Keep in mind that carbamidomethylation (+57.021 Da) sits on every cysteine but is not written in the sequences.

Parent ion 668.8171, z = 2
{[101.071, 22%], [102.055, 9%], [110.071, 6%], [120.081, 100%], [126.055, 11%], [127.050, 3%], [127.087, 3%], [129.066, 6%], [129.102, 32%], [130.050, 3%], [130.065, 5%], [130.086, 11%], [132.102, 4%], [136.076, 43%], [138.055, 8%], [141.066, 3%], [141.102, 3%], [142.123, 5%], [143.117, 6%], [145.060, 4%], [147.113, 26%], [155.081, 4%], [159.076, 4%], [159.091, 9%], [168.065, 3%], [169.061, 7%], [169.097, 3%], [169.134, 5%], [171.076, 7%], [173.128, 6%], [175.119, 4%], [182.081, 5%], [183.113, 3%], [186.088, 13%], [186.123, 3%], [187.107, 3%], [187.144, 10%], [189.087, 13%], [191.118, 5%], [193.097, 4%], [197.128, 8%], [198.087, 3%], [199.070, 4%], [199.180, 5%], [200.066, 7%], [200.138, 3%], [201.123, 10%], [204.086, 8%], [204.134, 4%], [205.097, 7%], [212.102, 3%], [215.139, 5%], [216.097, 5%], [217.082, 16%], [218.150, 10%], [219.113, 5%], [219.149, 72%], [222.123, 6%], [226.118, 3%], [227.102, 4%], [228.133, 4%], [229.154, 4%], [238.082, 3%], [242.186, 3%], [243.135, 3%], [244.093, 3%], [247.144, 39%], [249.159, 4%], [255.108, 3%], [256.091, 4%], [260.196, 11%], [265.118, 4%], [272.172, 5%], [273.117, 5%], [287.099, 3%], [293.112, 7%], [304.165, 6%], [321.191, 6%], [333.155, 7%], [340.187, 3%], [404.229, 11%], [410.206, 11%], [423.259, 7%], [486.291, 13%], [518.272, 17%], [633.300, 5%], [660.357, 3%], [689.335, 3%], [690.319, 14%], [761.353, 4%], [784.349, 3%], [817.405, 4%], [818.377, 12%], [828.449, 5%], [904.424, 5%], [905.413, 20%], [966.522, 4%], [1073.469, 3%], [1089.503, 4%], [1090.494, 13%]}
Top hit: SEYEVQDPELK (confident)
Chemical formula: C58H89N13O23; Theoretical neutral mass: 1335.6194 Da; Error: +0.2 ppm; Share of listed intensity explained: 23%; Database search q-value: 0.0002; Source protein: Proliferation-associated 2G4, b (pa2g4b, Q6PHD8); Protein positions: 345-355; Order taken from the database: S1-E2, Y3-E4, V5-D7, P8-E9
Labelled peaks:
  147.11 y1
  260.20 y2
  486.29 y4
  828.45 y7
  217.08 b2
  129.10 y1-H2O
  130.09 y1-NH3
  242.19 y2-H2O
  199.07 b2-H2O
  189.09 a2
  101.07 Q immonium
  102.06 E immonium
  136.08 Y immonium

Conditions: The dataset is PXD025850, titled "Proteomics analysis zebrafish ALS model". In terms of species, the sample is from Danio rerio. Larvae lysed, TCA/acetone precipitation, urea, DTT reduction, iodoacetamide alkylation, trypsin digestion, C18 ZipTip cleanup; Easy-nLC II nanoLC on C18 column coupled to Q Exactive, data-dependent top17, 140 min gradient. The sample: material: whole larvae; time: 6 days post fertilization. Proteolysis: trypsin. The data come from Q Exactive.